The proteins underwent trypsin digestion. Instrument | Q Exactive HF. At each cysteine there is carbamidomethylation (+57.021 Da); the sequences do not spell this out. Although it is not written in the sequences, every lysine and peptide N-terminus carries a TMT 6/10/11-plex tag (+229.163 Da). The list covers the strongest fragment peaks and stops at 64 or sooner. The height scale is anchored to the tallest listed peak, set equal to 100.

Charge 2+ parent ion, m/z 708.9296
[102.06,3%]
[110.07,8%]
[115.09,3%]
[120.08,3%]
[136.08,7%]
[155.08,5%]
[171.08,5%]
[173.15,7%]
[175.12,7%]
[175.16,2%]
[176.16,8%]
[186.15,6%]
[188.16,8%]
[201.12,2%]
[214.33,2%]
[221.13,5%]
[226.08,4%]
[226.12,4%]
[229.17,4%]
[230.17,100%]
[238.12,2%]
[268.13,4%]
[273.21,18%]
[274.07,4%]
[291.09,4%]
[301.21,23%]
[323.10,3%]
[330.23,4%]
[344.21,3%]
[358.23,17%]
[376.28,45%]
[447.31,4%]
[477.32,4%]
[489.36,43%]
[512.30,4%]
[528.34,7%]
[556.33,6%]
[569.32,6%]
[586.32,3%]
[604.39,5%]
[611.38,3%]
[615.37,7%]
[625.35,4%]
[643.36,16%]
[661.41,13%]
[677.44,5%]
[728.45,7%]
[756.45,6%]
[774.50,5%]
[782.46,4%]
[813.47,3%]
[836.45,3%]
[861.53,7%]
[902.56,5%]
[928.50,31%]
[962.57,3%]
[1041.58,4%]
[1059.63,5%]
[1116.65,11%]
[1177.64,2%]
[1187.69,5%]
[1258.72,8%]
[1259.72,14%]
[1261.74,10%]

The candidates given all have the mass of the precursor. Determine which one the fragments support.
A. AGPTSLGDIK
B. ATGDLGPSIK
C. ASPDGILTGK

A fits best. The number of matched b and y ions is 17 for A, 6 for B and 4 for C.

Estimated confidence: 99%
Peak labels: 376.28 (y1) | 489.36 (y2) | 604.39 (y3) | 661.41 (y4) | 774.50 (y5) | 861.53 (y6) | 962.57 (y7) | 1059.63 (y8) | 1116.65 (y9) | 301.21 (b1) | 358.23 (b2) | 556.33 (b4) | 643.36 (b5) | 756.45 (b6) | 813.47 (b7) | 928.50 (b8) | 1041.58 (b9) | 625.35 (b5-H2O) | 273.21 (a1) | 330.23 (a2) | 528.34 (a4) | 615.37 (a5) | 728.45 (a6) | 155.08 (internal GP) | 201.12 (internal SL) | 230.17 (tag ion)